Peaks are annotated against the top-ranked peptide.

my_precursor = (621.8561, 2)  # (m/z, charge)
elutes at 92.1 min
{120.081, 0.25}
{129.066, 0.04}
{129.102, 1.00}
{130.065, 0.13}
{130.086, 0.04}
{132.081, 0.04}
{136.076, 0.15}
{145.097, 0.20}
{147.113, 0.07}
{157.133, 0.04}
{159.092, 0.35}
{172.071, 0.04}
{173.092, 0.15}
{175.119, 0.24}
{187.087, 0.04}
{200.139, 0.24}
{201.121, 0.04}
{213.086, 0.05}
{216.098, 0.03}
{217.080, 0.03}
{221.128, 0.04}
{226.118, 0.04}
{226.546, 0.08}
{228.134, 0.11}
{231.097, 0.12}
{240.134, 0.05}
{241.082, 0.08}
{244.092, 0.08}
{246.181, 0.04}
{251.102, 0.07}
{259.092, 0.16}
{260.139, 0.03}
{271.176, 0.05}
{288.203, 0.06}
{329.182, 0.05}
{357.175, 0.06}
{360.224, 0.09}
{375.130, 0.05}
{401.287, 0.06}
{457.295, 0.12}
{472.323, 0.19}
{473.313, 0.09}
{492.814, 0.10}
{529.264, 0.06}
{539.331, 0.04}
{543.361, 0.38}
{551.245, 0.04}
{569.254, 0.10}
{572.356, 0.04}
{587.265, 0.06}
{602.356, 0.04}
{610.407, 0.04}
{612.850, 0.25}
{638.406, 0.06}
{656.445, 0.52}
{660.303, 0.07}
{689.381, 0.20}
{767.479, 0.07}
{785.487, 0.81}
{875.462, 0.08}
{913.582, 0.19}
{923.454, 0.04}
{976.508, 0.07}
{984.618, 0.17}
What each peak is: 785.487 y7, 656.445 y6, 543.361 y5, 612.850 parent-H2O++, 200.139 int AK, 175.119 y1, 913.582 y8, 472.323 y4, 984.618 y9, 259.092 b2, 457.295 y8++, 231.097 a2, 569.254 b5-H2O, 492.814 y9++, 241.082 b2-H2O, 767.479 y7-H2O, 401.287 y3, 288.203 y2, 587.265 b5, 271.176 y2-NH3, 329.182 int EAK
Matches:
  EEAKELAAILR, firm, 99%
Formula: C54H95N15O18
Calculated mass: 1241.6980 Da
Precursor mass error: -0.2 ppm
From protein: Protein translocase subunit SecD (secD, H9UE72)
Neutral mass: 1241.698 Da
Residues whose order the peaks leave open: none

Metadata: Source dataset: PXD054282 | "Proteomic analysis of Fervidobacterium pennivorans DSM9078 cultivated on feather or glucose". The specimen is from Fervidobacterium pennivorans DSM 9078. The digest was prepared with trypsin. Recorded on Orbitrap Exploris 480.